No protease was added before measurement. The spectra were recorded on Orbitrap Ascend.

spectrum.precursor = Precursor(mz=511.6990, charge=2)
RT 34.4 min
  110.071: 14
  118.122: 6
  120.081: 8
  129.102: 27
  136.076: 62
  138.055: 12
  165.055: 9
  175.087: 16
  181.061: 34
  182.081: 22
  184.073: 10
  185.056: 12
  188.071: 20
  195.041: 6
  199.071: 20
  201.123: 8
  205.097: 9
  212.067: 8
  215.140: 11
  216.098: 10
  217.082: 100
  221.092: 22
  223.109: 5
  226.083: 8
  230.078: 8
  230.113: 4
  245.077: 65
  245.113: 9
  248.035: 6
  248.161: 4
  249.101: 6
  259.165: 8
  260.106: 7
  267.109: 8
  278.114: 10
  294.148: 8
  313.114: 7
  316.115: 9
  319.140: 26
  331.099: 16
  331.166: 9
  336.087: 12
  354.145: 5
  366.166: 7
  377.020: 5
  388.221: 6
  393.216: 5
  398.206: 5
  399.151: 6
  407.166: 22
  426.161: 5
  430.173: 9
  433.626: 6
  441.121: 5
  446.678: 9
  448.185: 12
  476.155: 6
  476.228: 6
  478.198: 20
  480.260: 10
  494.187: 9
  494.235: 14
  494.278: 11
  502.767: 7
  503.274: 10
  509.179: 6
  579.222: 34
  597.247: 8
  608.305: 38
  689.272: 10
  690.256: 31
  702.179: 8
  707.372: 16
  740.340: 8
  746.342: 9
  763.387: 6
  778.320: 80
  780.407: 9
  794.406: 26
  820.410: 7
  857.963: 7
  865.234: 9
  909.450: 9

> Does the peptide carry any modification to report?
No.

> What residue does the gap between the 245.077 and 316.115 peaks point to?
The difference is 71.038, which corresponds to alanine (A), residue mass 71.037.

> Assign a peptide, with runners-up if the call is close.
1. DEAQMEHY (prob. 0.99)

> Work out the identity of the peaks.
Imm-H 110.071, Imm-Y 136.076, y1 182.081, a2 217.082, b2 245.077, internal-EH-H2O 249.101, internal-QM 260.106, internal-EH 267.109, b3 316.115, y2 319.140, y5++ 354.145, b4-H2O 426.161, y3-H2O 430.173, y3 448.185, y4 579.222, y5-H2O 689.272, y5-NH3 690.256, y6 778.320

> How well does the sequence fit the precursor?
The error is +2.3 ppm, given a calculated m/z of 511.6978.

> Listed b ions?
b2 and b3.

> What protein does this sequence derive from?
Fatty-acid amide hydrolase 1 (FAAH, O00519), residues 516 to 523.